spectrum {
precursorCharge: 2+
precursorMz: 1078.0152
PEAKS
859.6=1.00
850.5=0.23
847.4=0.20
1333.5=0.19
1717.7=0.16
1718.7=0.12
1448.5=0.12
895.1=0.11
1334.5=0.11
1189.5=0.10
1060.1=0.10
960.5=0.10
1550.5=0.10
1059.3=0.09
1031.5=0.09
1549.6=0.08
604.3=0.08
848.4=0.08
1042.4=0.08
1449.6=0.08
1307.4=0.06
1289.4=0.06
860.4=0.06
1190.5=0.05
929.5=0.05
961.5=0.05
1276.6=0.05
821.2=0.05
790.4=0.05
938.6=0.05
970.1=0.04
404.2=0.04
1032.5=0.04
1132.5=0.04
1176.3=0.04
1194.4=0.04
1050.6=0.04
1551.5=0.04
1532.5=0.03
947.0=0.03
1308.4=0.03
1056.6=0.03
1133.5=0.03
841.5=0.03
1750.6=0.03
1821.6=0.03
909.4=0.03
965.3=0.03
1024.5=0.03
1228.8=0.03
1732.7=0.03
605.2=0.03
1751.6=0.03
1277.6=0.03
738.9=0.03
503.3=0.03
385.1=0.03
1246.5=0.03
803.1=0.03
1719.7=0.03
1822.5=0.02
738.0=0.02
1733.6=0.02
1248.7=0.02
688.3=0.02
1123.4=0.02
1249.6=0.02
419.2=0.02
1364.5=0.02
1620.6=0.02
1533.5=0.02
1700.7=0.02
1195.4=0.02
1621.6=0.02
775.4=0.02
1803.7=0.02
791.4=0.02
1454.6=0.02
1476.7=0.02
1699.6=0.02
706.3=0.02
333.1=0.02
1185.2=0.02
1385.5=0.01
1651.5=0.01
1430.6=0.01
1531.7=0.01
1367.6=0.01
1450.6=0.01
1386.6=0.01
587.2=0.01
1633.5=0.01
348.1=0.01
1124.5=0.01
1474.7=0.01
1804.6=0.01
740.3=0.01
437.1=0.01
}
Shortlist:
#1 YDSAPATDGSGTALGWTVAWK selected as M+1 (confidence 0.90)
Modified residues: none
Share of listed intensity explained: 77%
Bonds covered: 17 of 20
Precursor neutral mass: 2154.016 Da (M+1 peak)
Peak annotations:
y17²⁺	859.6
y17-H2O²⁺	850.5
y7	847.4
y13	1333.5
y17	1717.7
y17+i	1718.7
y14	1448.5
y18²⁺	895.1
y13+i	1334.5
y11	1189.5
y8	960.5
b16	1550.5
y9	1031.5
y15	1549.6
y5	604.3
y7+i	848.4
y14+i	1449.6
b14	1307.4
b14-H2O	1289.4
y11+i	1190.5
y8+i	961.5
y12	1276.6
b8	821.2
y6	790.4
y19²⁺	938.6
y3	404.2
y9+i	1032.5
y10	1132.5
b13-H2O	1176.3
b13	1194.4
b16+i	1551.5
b14+i	1308.4
y10+i	1133.5
b18	1750.6
b19	1821.6
b10	965.3
b18-H2O	1732.7
b18+i	1751.6
y12+i	1277.6
y4	503.3
b8-H2O	803.1
b19+i	1822.5
b18-H2O+i	1733.6
b7-H2O	688.3
b12	1123.4
b15	1364.5
b13+i	1195.4
b19-H2O	1803.7
y6+i	791.4
b17-H2O	1633.5
b12+i	1124.5
b19-H2O+i	1804.6
b4	437.1

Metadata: Derived from Homo sapiens. Recorded for this sample: strain: 293T; material: cell lysate; extract: streptavidin affinity purification. Proteins were subjected to digestion with trypsin. The mass spectrometer was LTQ Orbitrap Velos. Fragment masses are of low resolution, good to about 0.5 m/z.